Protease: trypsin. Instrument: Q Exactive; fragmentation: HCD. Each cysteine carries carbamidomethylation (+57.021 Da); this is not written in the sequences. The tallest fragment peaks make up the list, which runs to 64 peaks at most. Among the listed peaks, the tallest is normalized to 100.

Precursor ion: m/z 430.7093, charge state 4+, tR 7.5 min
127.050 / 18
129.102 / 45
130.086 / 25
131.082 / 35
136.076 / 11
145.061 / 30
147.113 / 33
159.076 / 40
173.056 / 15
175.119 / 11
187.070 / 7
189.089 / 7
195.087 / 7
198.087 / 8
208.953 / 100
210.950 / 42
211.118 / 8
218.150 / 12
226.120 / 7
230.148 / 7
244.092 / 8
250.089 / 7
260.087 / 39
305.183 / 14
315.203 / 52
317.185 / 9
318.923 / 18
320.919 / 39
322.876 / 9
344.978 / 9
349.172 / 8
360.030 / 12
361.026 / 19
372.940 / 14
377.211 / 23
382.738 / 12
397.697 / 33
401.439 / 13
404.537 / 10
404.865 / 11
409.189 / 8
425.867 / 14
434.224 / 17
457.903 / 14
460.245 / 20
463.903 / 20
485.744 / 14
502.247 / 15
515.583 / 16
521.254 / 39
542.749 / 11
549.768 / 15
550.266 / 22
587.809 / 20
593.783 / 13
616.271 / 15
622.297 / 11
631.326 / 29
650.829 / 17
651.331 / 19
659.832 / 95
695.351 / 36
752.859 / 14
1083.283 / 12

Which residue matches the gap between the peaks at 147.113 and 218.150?
The gap equals 71.037 and corresponds to alanine (A), which has a residue mass of 71.037.

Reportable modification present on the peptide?
No, nothing to report.

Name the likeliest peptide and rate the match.
ASGDAGSGSRPHHSTPAK [99%]

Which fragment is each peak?
147.113: y1+
218.150: y2+
315.203: y3+
587.809: y11++
631.326: y12++
659.832: y13++
695.351: y14++
463.903: y14+++
752.859: y15++
502.247: y15+++
521.254: y16+++
550.266: y17+++
159.076: b2+
129.102: y1-H2O+
130.086: y1-NH3+
650.829: y13-H2O++
651.331: y13-NH3++
198.087: b3-H2O+
131.082: a2+
244.092: internal-GDA
260.087: internal-SGD